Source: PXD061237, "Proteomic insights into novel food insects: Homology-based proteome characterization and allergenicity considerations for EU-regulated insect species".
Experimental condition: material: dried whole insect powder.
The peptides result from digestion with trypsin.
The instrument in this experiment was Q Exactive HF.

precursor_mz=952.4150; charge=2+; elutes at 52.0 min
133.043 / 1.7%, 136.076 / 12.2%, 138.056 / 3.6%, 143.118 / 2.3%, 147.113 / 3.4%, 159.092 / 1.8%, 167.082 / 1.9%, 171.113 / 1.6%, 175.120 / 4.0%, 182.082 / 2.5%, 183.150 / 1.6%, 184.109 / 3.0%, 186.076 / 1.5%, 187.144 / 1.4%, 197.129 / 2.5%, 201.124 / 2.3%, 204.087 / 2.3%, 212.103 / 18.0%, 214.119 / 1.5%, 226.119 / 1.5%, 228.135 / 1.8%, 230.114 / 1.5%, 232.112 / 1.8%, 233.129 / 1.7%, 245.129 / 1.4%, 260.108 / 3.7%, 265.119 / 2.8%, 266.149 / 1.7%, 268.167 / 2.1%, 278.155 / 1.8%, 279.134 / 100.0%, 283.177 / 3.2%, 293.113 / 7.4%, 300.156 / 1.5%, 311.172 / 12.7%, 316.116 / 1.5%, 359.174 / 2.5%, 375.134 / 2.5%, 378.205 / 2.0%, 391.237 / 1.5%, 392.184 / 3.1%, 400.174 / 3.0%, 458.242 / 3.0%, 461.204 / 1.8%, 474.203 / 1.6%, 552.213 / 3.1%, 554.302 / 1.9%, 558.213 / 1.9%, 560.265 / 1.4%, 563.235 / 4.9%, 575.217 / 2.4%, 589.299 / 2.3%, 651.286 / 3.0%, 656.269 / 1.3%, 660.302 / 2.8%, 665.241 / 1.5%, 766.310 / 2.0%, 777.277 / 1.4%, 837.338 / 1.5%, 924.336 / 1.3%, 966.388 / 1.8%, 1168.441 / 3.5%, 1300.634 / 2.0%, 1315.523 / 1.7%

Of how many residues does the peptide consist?
Residue count: 16.

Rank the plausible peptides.
YEVC(cam)VDAESDFPNVPY
Estimated confidence: 99%

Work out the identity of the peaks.
y1 182.082, y2 279.134, y3 378.205, y5 589.299, b2 293.113, b3 392.184, b4 552.213, b5 651.286, b6 766.310, b7 837.338, b8 966.388, b10 1168.441, b11 1315.523, a2 265.119, int PN-CO 184.109, int VP 197.129, int PN 212.103, int NV 214.119, int VC(cam)-CO 232.112, int FP 245.129, int VC(cam) 260.108, int PNV 311.172, int DAE 316.116, int VC(cam)V 359.174, int C(cam)VD 375.134, int FPNV 458.242, int VC(cam)VD 474.203, immonium C(cam) 133.043, immonium Y 136.076

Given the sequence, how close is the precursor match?
A theoretical m/z of 952.4064 puts the error at +9.1 ppm.

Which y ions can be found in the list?
y1, y2, y3 and y5.

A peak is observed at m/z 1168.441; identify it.
Ion: b10. m/z: 1168.441. Corresponds to the first 10 residues (YEVCVDAESD), charge 1+.